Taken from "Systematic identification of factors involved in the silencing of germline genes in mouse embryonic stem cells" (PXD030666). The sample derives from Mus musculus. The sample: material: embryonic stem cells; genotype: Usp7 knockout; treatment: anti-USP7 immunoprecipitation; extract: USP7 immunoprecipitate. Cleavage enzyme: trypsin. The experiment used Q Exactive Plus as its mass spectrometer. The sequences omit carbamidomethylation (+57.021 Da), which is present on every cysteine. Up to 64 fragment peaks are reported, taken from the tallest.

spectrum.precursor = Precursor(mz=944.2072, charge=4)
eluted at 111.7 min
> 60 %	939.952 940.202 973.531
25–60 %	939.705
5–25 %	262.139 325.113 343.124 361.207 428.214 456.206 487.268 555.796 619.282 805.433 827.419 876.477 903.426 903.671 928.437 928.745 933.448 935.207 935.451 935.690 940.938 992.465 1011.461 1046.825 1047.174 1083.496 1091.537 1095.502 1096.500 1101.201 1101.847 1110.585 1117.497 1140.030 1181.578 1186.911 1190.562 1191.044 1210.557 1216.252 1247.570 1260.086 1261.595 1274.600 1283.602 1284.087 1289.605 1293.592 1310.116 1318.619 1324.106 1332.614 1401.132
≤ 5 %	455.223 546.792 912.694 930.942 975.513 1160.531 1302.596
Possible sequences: no peptide assigned
Observed mass: 3772.800 Da